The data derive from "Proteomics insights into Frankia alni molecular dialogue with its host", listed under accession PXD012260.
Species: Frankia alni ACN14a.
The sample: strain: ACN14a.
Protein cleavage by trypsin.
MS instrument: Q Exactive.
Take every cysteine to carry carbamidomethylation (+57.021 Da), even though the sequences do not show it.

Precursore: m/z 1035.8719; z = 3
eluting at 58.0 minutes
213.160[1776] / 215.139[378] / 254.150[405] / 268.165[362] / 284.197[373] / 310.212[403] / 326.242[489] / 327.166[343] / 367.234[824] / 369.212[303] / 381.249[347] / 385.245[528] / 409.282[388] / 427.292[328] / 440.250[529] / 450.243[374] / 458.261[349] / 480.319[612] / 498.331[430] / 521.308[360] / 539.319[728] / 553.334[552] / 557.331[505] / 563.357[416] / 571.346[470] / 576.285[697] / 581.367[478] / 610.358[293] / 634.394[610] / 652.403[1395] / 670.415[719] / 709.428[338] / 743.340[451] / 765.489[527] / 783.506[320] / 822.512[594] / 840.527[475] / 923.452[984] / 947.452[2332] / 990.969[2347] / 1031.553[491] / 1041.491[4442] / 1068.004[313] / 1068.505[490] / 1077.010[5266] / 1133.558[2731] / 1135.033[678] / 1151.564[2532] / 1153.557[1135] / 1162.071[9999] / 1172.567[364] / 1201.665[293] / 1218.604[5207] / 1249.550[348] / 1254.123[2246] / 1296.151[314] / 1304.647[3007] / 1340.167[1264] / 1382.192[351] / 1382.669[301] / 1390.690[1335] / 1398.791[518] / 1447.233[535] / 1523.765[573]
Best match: VLLTATALGLATSPMSQAIDVEGMREQFR - almost certain, 99%
Calculated mass: 3104.5998 Da; Error: -1.9 ppm; Intensity explained: 81%; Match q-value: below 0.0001; Protein match: Nitroreductase domain-containing protein (FRAAL1586, Q0RQD4)
Fragment matches: 213.16 -> b2, 215.14 -> int. LT, 284.20 -> int. LGL, 326.24 -> b3, 409.28 -> b4-18, 427.29 -> b4, 450.24 -> y3, 480.32 -> b5-18, 498.33 -> b5, 576.29 -> y9^2+, 581.37 -> b6-18, 652.40 -> b7-18, 670.42 -> b7, 765.49 -> b8-18, 783.51 -> b8, 822.51 -> b9-18, 840.53 -> b9, 923.45 -> y7, 947.45 -> y16^2+, 990.97 -> y17^2+, 1041.49 -> y18^2+, 1068.00 -> y19-18^2+, 1068.51 -> y19-17^2+, 1077.01 -> y19^2+, 1133.56 -> y20^2+, 1151.56 -> y9, 1153.56 -> y21-17^2+, 1162.07 -> y21^2+, 1218.60 -> y22^2+, 1254.12 -> y23^2+, 1304.65 -> y24^2+, 1340.17 -> y25^2+, 1390.69 -> y26^2+, 1447.23 -> y27^2+